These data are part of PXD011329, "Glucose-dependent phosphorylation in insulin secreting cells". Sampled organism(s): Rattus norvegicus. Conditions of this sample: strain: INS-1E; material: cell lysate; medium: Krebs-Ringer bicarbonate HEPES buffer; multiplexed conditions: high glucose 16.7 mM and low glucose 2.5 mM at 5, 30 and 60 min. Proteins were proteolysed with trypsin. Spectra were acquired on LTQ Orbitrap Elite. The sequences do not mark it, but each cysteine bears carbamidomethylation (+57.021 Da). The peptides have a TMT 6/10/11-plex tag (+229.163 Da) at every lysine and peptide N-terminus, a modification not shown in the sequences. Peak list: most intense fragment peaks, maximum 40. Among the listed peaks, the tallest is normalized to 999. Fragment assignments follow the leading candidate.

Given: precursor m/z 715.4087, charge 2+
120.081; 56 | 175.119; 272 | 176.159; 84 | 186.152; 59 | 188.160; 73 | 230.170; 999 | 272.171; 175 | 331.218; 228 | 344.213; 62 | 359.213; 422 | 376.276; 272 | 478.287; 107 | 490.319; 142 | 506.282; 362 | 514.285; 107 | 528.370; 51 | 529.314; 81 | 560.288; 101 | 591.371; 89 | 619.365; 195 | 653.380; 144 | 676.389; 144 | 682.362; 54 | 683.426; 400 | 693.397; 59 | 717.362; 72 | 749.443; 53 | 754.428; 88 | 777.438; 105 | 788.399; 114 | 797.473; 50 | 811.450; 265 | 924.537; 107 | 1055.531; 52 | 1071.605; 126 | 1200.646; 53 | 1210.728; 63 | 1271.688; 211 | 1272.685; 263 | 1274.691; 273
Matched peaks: y1 +K = 376.276, y2 +N = 490.319, y3 +Y = 653.380, y4 +T = 754.428, y5 +G = 811.450, y6 +L = 924.537, y7 +F = 1071.605, b1 +E = 359.213, b2 +F = 506.282, b3 +L = 619.365, b4 +G = 676.389, b5 +T = 777.438, a1 = 331.218, a2 = 478.287, a3 = 591.371, a5 = 749.443, immonium F = 120.081, intact tag = 230.170
Possible peptides:
* EFLGTYNK [0.99]
Mods: only the fixed ones
Calculated mass: 1428.8019 Da
Bond coverage: 7 of 7
Protein's organism: Rattus norvegicus